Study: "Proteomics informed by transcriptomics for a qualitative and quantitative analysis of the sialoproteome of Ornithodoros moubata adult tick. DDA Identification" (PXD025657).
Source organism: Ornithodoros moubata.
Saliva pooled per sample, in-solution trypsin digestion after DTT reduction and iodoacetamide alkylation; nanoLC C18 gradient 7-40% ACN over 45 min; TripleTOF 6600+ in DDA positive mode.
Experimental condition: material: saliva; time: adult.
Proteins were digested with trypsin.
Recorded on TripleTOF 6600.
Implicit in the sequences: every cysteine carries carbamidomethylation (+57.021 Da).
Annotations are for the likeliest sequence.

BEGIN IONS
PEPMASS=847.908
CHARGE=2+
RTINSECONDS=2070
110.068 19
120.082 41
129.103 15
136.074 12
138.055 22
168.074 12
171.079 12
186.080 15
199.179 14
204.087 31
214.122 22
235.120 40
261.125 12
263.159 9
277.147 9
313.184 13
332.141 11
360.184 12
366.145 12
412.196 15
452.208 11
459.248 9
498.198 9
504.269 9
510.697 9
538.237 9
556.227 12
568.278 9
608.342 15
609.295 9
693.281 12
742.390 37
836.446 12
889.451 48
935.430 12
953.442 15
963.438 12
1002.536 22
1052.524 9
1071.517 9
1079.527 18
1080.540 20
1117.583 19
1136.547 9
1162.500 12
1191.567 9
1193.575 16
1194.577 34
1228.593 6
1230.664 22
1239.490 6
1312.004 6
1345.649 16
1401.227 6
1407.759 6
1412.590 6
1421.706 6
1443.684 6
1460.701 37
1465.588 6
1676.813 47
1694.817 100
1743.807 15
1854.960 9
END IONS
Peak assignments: {"y7": 742.39, "y8 +F": 889.45, "y9 +L": 1002.54, "y10 +D": 1117.58, "y11 +I": 1230.66, "y12 +D": 1345.65, "y13 +D": 1460.70, "b2 +HP": 235.12, "b6": 693.28, "b8 +LF": 953.44, "y13-NH3": 1443.68, "b3-H2O": 332.14, "b8-H2O": 935.43, "precursor": 1694.82, "PDDID internal": 556.23, "imm(H)": 110.07, "imm(F)": 120.08}
Putative peptide: HPDDIDLFPAGVNER [high]
Chemical formula: C74H111N21O25; Intensity explained: 43%; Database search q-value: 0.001; Taxon: Ornithodoros moubata; Neutral mass: 1693.801 Da